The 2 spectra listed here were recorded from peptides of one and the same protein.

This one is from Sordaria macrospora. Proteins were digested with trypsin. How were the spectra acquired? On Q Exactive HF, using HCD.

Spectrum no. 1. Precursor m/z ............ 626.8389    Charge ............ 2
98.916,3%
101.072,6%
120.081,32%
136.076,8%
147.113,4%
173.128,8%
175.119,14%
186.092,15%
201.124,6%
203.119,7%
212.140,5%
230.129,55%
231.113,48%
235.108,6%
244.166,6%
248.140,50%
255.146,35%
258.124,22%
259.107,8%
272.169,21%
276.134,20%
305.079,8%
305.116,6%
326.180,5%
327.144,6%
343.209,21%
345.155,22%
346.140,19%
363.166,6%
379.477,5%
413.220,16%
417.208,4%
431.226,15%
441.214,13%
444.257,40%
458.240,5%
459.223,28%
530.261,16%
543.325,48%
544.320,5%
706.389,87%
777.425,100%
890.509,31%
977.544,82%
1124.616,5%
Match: QFSLAYVTAPR
Certainty: 0.99
Competing matches: -
Peaks accounted for:
- y1, 175.119
- y2, 272.169
- y3, 343.209
- y4, 444.257
- y5, 543.325
- y6, 706.389
- y7, 777.425
- y8, 890.509
- y9, 977.544
- y10, 1124.616
- b2, 276.134
- b3, 363.166
- y2-NH3, 255.146
- y3-NH3, 326.180
- b2-H2O, 258.124
- b2-NH3, 259.107
- b3-H2O, 345.155
- b3-NH3, 346.140
- b4-H2O, 458.240
- b4-NH3, 459.223
- b5-NH3, 530.261
- a1, 101.072
- a2, 248.140
- internal-SL-CO, 173.128
- internal-SL, 201.124
- internal-FS, 235.108
- Imm-F, 120.081
- Imm-Y, 136.076

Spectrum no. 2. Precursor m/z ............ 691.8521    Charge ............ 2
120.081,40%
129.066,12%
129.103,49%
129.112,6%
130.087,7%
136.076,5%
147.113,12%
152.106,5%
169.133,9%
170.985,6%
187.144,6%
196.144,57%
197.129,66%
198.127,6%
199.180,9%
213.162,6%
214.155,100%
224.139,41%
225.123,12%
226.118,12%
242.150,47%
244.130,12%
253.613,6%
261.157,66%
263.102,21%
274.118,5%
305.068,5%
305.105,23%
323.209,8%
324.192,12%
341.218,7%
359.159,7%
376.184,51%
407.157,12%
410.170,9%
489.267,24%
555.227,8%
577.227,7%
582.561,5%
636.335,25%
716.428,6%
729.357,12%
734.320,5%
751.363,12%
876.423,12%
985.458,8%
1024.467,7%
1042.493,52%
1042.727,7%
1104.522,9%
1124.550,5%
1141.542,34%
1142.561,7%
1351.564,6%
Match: QLVGSFDFIDNK
Certainty: 0.99
Competing matches: -
Peaks accounted for:
- y1, 147.113
- y2, 261.157
- y3, 376.184
- y4, 489.267
- y5, 636.335
- y6, 751.363
- y8, 985.458
- y9, 1042.493
- b2, 242.150
- b3, 341.218
- y1-H2O, 129.103
- y1-NH3, 130.087
- y2-NH3, 244.130
- y3-NH3, 359.159
- y9-H2O, 1024.467
- b2-H2O, 224.139
- b2-NH3, 225.123
- b3-H2O, 323.209
- b3-NH3, 324.192
- b7-H2O, 729.357
- b8-H2O, 876.423
- a2, 214.155
- internal-LV, 213.162
- internal-FD, 263.102
- internal-GSFD, 407.157
- internal-FDF, 410.170
- Imm-F, 120.081

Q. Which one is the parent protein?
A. Probable endonuclease LCL3 (SMACR_05033, A0A8S9A2R0).

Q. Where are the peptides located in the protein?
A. QFSLAYVTAPR (30-40), QLVGSFDFIDNK (794-805).

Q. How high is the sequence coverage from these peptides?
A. Of 881 residues, they cover 23 (3%).